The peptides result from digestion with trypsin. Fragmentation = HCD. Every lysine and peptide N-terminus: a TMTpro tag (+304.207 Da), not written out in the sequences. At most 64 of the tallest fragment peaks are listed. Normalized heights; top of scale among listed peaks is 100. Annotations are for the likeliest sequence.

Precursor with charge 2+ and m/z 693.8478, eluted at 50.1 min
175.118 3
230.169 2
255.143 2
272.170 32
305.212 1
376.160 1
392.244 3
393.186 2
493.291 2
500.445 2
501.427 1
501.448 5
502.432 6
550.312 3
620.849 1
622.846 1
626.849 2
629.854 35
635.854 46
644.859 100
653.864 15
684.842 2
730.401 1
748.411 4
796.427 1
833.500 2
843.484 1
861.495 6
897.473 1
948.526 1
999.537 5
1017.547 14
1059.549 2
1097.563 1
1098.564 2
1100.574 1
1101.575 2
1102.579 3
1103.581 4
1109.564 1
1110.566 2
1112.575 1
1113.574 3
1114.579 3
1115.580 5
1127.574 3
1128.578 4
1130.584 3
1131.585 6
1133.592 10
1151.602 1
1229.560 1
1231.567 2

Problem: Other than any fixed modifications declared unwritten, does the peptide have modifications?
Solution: Yes, the peptide is modified: phosphorylation on S8.

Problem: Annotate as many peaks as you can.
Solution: y1 +R at 175.118, y2 +P at 272.170, b1 +S at 392.244, b2 +T at 493.291, b3 +G at 550.312, b5 +PT at 748.411, b6 +L at 861.495, b7 +S at 948.526, y2-NH3 at 255.143, y8-H3PO4 at 796.427, y9-H3PO4 at 897.473, b5-H2O at 730.401, b6-H2O at 843.484, b8-H3PO4 at 1017.547, a6 at 833.500, precursor-H3PO4++ at 644.859, precursor-H2O++ at 684.842, cleaved tag at 305.212

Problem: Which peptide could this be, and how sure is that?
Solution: STGPTLSS(+79.97)PR
Chance of being right: 98%
Not ruled out: nothing close

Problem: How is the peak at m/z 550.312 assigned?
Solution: At m/z 550.312 the ion is b3, which denotes the first 3 residues (STG), charge 1+.

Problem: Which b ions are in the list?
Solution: b1, b2, b3, b5, b6 and b7.

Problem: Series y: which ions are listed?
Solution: y1 and y2.

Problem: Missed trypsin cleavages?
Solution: Zero.